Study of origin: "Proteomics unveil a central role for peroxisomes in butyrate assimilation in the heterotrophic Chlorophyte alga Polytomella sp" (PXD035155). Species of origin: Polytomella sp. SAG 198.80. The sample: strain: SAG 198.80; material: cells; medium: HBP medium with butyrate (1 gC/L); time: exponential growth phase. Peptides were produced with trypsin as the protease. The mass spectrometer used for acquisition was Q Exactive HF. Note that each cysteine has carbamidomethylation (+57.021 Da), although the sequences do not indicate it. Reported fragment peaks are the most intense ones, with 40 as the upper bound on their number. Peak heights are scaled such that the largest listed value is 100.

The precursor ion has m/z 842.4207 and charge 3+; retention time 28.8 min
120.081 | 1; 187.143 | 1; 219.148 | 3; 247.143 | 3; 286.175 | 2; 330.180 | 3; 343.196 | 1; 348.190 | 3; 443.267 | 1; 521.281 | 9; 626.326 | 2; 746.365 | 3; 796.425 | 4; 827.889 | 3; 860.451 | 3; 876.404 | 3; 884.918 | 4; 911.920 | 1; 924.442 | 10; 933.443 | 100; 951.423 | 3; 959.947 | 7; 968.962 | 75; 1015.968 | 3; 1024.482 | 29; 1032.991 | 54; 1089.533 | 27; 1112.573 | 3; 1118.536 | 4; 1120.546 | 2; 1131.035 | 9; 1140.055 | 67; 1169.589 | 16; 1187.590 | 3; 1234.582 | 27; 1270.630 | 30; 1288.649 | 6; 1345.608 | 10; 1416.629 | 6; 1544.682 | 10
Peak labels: {"521.281": "y4", "951.423": "y8", "1234.582": "y11 +PSV", "746.365": "y13 2+ +TR", "827.889": "y14 2+ +Y", "884.918": "y15 2+ +N", "933.443": "y16 2+ +P", "968.962": "y17 2+ +A", "1032.991": "y18 2+ +Q", "1089.533": "y19 2+ +L", "1140.055": "y20 2+ +T", "247.143": "b2 +FV", "348.190": "b3 +T", "876.404": "y15-NH3 2+", "924.442": "y16-H2O 2+", "1024.482": "y18-NH3 2+", "330.180": "b3-H2O", "443.267": "b4-H2O", "1118.536": "b10-NH3", "219.148": "a2", "343.196": "internal-TLQ", "120.081": "imm F"}
Putative IDs: {"FVTLQAPNYTRPSVNSNDQAFR": "very high"}
Modified residues: none
Chemical formula: C111H169N33O35
Error: -2.2 ppm
Explained intensity: 79%
Residues whose order the peaks leave open: F1-V2, T10-R11, P12-V14, N15-D18, Q19-R22